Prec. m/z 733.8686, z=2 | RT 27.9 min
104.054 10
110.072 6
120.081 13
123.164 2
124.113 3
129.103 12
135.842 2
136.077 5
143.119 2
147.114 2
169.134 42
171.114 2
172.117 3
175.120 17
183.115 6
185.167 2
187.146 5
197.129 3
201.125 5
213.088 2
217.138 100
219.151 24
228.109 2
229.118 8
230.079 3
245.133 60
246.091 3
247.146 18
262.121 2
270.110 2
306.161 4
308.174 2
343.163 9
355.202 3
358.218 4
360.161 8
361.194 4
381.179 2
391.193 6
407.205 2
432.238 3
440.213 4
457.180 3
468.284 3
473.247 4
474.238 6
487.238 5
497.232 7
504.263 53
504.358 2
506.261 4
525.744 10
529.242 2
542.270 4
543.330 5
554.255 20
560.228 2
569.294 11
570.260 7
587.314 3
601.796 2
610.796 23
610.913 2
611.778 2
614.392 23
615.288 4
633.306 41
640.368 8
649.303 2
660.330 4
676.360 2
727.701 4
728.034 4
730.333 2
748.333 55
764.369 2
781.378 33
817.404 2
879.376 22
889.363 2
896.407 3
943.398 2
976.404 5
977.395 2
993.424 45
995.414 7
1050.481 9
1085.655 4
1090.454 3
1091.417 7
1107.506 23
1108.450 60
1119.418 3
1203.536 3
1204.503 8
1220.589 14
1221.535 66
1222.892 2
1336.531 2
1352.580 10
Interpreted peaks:
ion	m/z
y1	175.120
y3	432.238
y4	569.294
y6	781.378
y6²⁺	391.193
y7	896.407
y8²⁺	497.232
y9	1050.481
y9²⁺	525.744
y10	1107.506
y10²⁺	554.255
y11	1220.589
y11²⁺	610.796
y12²⁺	660.330
b2	247.146
y7-NH3	879.376
y11-H2O²⁺	601.796
a2	219.151
internal GPD	270.110
immonium H	110.072
immonium F	120.081
Call: FVLGGPDPDHAWR, probability 0.99
PTMs: none
Molecular formula: C68H95N19O18
Monoisotopic mass: 1465.7102 Da
Share of listed intensity explained: 25%
Cleavages seen: 10 of 12
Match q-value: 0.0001
Order taken from the database: P8-D9, A11-W12
Probably mixed in: IMLDNMDEPTMR, 2+, precursor 733.33. Ions: b2 245.133, y2 306.161, b3 358.218, b4 473.247, y4 504.263, y5 633.306, y6 748.333, y8 993.424, y9 1108.450, y10 1221.535, y11 1352.580

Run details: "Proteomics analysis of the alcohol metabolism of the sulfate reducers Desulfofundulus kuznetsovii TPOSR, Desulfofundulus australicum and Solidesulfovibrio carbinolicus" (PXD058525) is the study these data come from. The sample: material: cells; genotype: wild type; treatment: electron donor: methanol; dose: 20 mM; medium: sulfate basal medium with cobalt and vitamin B12; time: mid-exponential phase. The protease used was trypsin. Recorded with HCD fragmentation (instrument: Orbitrap Exploris 480).